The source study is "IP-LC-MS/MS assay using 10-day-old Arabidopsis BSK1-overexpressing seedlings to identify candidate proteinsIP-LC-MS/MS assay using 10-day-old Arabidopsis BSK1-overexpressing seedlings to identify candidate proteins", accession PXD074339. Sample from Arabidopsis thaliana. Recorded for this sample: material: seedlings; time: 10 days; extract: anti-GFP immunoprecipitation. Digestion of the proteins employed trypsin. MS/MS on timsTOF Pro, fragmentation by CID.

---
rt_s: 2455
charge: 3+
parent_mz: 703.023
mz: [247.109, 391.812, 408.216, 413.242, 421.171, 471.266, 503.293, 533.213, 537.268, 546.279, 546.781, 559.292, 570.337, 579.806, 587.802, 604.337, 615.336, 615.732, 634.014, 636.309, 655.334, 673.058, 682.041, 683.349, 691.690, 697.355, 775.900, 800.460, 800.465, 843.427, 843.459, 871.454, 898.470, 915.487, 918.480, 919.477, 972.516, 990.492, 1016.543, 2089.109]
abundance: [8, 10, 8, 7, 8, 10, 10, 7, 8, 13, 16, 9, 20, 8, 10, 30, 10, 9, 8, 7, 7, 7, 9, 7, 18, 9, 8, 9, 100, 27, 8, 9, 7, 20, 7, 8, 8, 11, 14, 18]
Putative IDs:
- [+57.0215]-DGKLVESGFTTDPVTIENK | 20%
- DGK[+57.0215]LVESGFTTDPVTIENK | 15%
- something unlisted | 65%
Localization is not certain.
Measured neutral mass: 2106.047 Da
Peak identities, assuming the first: 471.266 -> b4; 503.293 -> y4; 537.268 -> b10-H2O++; 546.279 -> b10++; 546.781 -> b10++ iso1; 559.292 -> y10++; 570.337 -> b5; 587.802 -> b11-H2O++; 604.337 -> y5; 697.355 -> precursor-NH3+++; 800.460 -> y7; 843.427 -> b8; 898.470 -> y8-NH3; 915.487 -> y8; 990.492 -> b9; 1016.543 -> y9